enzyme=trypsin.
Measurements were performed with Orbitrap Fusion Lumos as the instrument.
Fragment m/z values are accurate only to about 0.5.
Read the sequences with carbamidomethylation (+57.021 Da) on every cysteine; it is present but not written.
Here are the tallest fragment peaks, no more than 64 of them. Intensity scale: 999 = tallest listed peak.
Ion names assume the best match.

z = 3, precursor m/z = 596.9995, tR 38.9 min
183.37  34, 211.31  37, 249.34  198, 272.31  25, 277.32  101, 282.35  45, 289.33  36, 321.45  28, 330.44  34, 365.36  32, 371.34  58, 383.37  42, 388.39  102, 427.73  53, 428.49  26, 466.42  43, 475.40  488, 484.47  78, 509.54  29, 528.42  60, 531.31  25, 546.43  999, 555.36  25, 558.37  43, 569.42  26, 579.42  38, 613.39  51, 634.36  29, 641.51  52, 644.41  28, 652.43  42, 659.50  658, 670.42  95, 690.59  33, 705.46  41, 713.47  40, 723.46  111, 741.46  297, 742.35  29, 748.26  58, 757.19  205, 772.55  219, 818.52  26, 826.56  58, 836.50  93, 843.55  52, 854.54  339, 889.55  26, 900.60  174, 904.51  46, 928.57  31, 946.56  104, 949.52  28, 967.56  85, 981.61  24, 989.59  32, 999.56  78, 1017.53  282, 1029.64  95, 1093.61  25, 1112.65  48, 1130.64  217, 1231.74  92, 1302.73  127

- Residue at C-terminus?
  The residue is arginine (R).

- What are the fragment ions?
  289.33 (y2 +NR); 388.39 (y3 +V); 475.40 (y4 +S); 546.43 (y5 +A); 659.50 (y6 +L); 772.55 (y7 +L); 843.55 (y8 +A); 900.60 (y9 +G); 1029.64 (y10 +E); 1231.74 (y12 +TT); 1302.73 (y13 +A); 757.19 (y15++ +PL); 277.32 (b2 +YL); 558.37 (b5 +PLA); 889.55 (b8 +TTE); 946.56 (b9 +G); 1017.53 (b10 +A); 509.54 (b10++); 371.34 (y3-NH3); 528.42 (y5-H2O); 826.56 (y8-NH3); 928.57 (b9-H2O); 999.56 (b10-H2O); 613.39 (b12-H2O++); 249.34 (a2); 1130.64 (y11 or b11)

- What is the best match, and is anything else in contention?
  YLPLATTEGALLASVNR
P(correct): 0.99

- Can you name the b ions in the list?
  b2, b5, b8, b9 and b10.